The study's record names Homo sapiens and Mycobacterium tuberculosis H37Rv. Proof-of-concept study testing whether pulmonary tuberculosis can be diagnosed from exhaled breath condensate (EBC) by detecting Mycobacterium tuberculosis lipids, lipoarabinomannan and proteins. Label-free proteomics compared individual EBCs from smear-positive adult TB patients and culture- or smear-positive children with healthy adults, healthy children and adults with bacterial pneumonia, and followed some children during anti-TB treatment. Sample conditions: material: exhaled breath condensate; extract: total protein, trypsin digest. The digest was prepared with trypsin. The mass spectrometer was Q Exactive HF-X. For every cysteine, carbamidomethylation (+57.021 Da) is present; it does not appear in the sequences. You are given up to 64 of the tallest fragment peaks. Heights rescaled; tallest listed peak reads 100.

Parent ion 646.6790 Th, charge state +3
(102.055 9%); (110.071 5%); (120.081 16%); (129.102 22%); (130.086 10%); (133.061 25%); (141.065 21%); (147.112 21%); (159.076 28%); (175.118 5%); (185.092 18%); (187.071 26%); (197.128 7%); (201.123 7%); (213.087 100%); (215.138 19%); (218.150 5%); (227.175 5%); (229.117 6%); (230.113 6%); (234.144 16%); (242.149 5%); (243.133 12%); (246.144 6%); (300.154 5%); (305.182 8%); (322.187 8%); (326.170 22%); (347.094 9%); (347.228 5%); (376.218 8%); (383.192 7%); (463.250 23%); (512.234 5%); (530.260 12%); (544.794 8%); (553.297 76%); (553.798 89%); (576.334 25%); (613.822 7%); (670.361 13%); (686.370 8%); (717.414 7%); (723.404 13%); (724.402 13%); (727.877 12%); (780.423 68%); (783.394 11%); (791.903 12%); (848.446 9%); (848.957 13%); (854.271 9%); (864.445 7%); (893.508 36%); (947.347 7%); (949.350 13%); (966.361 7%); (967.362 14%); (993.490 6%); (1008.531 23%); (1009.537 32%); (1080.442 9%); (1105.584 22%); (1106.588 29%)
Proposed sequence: ELLQDLGREPTPEELAK
ID confidence: confident, 99%
Share of listed intensity explained: 16%
Species: Mycobacterium tuberculosis
Peaks accounted for: a1 (102.055); y1-H2O (129.102); y1-NH3 (130.086); y1 (147.112); y2-NH3 (201.123); a2 (215.138); y2 (218.150); b2 (243.133); y11(2+) (613.822); y12(2+) (670.361); y6 (686.370); y13(2+) (727.877); y14-NH3(2+) (783.394); y14(2+) (791.903); y15(2+) (848.446)
Probable co-eluting peptide: GEPDLGFISAASK (2+), giving b2 (187.071); y2 (234.144); y3 (305.182); y4 (376.218); y5 (463.250); b5 (512.234); y6 (576.334); y7 (723.404); y8 (780.423); y9 (893.508); y10 (1008.531); y11 (1105.584)